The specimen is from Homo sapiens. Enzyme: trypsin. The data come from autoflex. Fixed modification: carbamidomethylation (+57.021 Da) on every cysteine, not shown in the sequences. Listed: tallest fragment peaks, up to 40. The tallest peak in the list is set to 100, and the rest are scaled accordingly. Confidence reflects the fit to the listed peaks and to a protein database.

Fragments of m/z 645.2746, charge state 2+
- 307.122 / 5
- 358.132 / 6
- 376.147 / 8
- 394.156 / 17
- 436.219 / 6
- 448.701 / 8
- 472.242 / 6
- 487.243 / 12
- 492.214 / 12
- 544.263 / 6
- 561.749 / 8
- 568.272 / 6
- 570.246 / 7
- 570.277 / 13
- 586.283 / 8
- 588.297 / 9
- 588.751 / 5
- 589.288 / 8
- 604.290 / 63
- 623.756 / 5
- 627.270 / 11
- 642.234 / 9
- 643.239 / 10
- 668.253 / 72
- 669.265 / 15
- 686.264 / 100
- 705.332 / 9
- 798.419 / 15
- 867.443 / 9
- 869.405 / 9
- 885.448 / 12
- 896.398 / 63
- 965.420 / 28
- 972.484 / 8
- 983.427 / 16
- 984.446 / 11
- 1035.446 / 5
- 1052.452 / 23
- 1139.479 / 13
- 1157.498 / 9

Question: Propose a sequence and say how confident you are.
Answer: RNS(+79.97)FTPLSSSN
Confidence: confident
Not ruled out: n/a

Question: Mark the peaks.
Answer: 307.122 = y3; 376.147 = y4-H2O; 394.156 = y4; 448.701 = b7 2+; 487.243 = b4-H3PO4; 492.214 = b8 2+; 570.246 = b10-H2O 2+; 586.283 = y6-H2O; 588.297 = b5-H3PO4; 604.290 = y6; 668.253 = b5-H2O; 686.264 = b5; 705.332 = y7; 798.419 = b7-H3PO4; 885.448 = b8-H3PO4; 896.398 = b7; 965.420 = b8-H2O; 972.484 = b9-H3PO4; 983.427 = b8; 1052.452 = b9-H2O; 1139.479 = b10-H2O; 1157.498 = b10